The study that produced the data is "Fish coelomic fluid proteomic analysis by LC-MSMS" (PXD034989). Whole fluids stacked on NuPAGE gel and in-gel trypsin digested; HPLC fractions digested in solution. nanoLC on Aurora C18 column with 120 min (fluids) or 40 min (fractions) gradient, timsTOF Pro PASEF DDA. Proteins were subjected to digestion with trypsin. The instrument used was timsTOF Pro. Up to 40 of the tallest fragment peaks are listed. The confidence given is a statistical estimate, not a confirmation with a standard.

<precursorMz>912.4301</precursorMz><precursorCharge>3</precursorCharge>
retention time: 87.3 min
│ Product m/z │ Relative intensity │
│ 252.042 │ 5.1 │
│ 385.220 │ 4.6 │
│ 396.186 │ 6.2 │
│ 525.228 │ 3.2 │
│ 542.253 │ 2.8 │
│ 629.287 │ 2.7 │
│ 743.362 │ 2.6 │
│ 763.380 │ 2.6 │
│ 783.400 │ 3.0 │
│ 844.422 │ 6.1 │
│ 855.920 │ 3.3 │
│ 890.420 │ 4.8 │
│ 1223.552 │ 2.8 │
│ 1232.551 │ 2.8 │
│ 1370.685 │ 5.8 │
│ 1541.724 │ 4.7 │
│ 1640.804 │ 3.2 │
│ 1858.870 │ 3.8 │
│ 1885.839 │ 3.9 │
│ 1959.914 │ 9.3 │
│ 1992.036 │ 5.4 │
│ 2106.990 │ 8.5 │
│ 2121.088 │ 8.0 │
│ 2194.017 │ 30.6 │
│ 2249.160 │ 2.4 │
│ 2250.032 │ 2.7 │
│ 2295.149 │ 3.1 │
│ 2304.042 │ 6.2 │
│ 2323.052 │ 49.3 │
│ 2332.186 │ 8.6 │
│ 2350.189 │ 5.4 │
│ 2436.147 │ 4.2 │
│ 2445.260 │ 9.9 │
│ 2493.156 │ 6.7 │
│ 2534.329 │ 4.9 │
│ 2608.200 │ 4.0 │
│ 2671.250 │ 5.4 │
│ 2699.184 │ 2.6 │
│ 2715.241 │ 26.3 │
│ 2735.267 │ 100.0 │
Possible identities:
#1 AGNGLESFTM[Oxidation]AVNHFADLTNEEVPR, 99%
Formula: C117H179N33O41S
Precursor error: +1.0 ppm
Intensity explained: 64%
Cleavages seen: 12 of 24
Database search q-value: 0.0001
Order not fixed by the main ion series: A1-N3, M10-A11, N13-L18, N20-V23, P24-R25
Marked peaks:
- 743.362: y6
- 844.422: y7
- 1541.724: y13
- 1640.804: y14
- 1858.870: y16
- 1959.914: y17
- 2194.017: y19
- 2323.052: y20
- 2436.147: y21
- 2493.156: y22
- 542.253: b6
- 629.287: b7
- 1232.551: b23^2+
- 396.186: b5-17
- 525.228: b6-17
- 1223.552: b23-18^2+
- 2735.267: prec